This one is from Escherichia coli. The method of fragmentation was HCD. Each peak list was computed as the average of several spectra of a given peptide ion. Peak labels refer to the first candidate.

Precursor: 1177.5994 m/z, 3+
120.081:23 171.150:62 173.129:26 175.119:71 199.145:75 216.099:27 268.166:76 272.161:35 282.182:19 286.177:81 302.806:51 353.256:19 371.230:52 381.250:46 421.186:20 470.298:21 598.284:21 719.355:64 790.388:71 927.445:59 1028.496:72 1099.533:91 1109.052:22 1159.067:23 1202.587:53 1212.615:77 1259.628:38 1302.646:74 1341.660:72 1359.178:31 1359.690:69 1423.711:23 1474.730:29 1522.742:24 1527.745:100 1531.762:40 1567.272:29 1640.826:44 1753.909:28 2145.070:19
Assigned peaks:
  175.119 y1 +R
  421.186 y3 +MD
  719.355 y6 +GQI
  790.388 y7 +A
  927.445 y8 +H
  1028.496 y9 +T
  1099.533 y10 +A
  1212.615 y11 +L
  1341.660 y12 +E
  1527.745 y13 +W
  1640.826 y14 +L
  1753.909 y15 +L
  1159.067 y20(2+)
  1202.587 y21(2+) +S
  1302.646 y23(2+) +SL
  1359.178 y24(2+) +I
  1423.711 y25(2+) +E
  199.145 b2 +VV
  286.177 b3 +S
  470.298 b5 +LA
  1522.742 y27-NH3(2+)
  268.166 b3-H2O
  381.250 b4-H2O
  171.150 a2
  216.099 internal NT
  272.161 internal SLA
  371.230 internal VSLA
  120.081 F immonium
  1359.690 y24(2+) iso1
Ranked matches:
- VVSLANTEISLSTADFELLWELATHAGQIMDR	0.99
Modified residues: none
Backbone bonds with an ion: 20 of 31
Order taken from the database: L4-A5, N6-T7, S10-L11, T13-E17, G27-I29, M30-D31